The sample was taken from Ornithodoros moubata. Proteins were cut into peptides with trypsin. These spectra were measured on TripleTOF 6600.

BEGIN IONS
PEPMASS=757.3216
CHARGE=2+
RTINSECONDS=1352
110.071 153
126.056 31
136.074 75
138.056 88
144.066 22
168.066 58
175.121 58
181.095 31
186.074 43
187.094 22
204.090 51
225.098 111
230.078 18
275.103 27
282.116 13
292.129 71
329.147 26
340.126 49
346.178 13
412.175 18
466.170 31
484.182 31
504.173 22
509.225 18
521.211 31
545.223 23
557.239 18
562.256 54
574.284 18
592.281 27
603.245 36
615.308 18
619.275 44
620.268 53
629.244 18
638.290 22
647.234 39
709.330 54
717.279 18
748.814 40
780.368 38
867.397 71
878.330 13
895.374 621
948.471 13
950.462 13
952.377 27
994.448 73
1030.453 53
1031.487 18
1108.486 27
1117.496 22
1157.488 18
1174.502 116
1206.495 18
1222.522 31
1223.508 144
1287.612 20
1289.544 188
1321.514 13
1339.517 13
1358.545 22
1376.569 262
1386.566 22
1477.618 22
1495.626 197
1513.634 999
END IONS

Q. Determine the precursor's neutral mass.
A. 1512.629 Da, from (m/z − 1.00728) × 2.

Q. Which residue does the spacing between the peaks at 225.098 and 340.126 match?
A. The match is aspartate (D): gap 115.028, residue mass 115.027.

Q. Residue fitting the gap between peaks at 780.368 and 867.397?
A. For a gap of 87.029, the match is serine (S), with residue mass 87.032.

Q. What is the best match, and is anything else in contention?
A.
* HSDGSYSAFGTNDR - 0.99

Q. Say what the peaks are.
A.
110.071: imm H
136.074: imm Y
175.121: y1
225.098: b2
340.126: b3
466.170: b5-H2O
484.182: b5
545.223: y5-NH3
562.256: y5
629.244: b6-H2O
647.234: b6
709.330: y6
748.814: precursor-NH3++
780.368: y7
867.397: y8
952.377: b9
1030.453: y9
1117.496: y10
1157.488: y11-NH3
1174.502: y11
1206.495: b12-H2O
1289.544: y12
1321.514: b13-H2O
1339.517: b13
1358.545: y13-H2O
1376.569: y13
1513.634: precursor

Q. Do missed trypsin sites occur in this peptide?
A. Zero missed sites.

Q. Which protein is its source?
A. TEP1-F (Q8IT76), residues 1075 to 1088.

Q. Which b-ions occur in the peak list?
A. b2, b3, b5, b6, b9 and b13.